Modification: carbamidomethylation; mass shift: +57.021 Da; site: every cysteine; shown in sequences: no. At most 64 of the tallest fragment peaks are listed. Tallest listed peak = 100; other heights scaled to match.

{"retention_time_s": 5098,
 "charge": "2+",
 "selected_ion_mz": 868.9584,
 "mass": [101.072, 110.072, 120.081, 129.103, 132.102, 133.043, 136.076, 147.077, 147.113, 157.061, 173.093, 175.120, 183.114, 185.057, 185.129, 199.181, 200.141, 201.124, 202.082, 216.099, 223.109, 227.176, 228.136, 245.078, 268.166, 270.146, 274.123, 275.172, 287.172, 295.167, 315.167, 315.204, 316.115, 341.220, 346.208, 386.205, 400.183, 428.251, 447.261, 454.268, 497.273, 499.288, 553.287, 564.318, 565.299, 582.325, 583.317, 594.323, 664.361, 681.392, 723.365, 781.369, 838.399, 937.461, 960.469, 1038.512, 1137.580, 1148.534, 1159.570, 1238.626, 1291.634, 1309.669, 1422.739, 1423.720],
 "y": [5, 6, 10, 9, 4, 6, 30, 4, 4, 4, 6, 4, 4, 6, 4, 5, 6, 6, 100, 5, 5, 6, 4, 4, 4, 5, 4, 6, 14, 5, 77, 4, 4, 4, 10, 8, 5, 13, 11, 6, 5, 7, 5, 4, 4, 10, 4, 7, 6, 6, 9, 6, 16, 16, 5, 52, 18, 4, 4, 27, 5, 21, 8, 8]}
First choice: SNILATVTVDEFTAGAK
Conf.: firm
Modifications: none
Formula: C76H125N19O27
Theoretical neutral mass: 1735.8992 Da
Mass error: +1.7 ppm
Intensity explained: 73%
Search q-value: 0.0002
Measured neutral mass: 1735.902 Da
Explained peaks: 120.081 is imm. F, 129.103 is y(1)-H2O, 147.113 is y(1), 173.093 is internal AT, 185.057 is b(2)-NH3, 185.129 is internal LA, 199.181 is internal IL-CO, 200.141 is y(2)-H2O, 201.124 is y(2)-NH3, 202.082 is b(2), 227.176 is internal IL, 228.136 is internal NI, 245.078 is internal DE, 275.172 is y(3), 287.172 is a(3), 315.167 is b(3), 341.220 is internal NIL, 346.208 is y(4), 428.251 is b(4), 447.261 is y(5), 499.288 is b(5), 582.325 is b(6)-H2O, 594.323 is y(6), 681.392 is b(7)-H2O, 723.365 is y(7), 838.399 is y(8), 937.461 is y(9), 1038.512 is y(10), 1137.580 is y(11), 1238.626 is y(12), 1309.669 is y(13), 1422.739 is y(14)

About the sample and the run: The sample was sourced from Marchantia polymorpha. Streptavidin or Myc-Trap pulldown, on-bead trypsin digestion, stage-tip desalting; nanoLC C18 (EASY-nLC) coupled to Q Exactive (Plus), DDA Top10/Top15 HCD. Digest: trypsin. Mass spectrometer: Q Exactive. Fragmentation method: HCD.